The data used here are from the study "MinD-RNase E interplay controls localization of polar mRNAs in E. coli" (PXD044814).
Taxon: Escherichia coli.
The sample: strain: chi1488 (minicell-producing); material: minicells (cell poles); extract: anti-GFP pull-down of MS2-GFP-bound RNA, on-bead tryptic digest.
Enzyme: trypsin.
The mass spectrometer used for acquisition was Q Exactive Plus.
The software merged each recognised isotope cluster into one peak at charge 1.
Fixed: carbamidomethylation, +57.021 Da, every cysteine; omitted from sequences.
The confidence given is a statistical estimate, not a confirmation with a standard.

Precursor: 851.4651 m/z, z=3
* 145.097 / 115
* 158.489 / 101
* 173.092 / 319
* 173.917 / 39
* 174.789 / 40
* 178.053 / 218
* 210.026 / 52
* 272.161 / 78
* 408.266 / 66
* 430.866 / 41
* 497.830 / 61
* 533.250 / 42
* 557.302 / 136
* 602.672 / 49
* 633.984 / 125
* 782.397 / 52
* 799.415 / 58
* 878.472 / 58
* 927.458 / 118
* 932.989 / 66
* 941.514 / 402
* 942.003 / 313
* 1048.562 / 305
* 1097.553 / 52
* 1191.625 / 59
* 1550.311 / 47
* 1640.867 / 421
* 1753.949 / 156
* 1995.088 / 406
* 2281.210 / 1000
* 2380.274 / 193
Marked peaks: [(557.30, "y(5)"), (927.46, "y(10)"), (1097.55, "y(12)"), (1640.87, "y(18)"), (1995.09, "y(21)"), (1048.56, "y(22)++"), (2281.21, "y(24)"), (2380.27, "y(25)"), (173.09, "b(2)"), (272.16, "b(3)"), (799.42, "b(8)"), (1753.95, "b(19)"), (941.51, "b(21)++"), (932.99, "y(20)-NH3++"), (782.40, "b(8)-NH3"), (145.10, "a(2)")]
Sequence: TAVGQTIQIGSGITKGLGAGANPEVGR [high, 90%]
Modified residues: none
Formula: C108H186N34O37
Calculated monoisotopic mass: 2551.3718 Da
Explained intensity: 75%
Organism: Escherichia coli
Residues the ladder does not order: T1-A2, G4-Q5, I7-Q8, G10-K15, G16-L17, G18-A19, G20-A21, P23-R27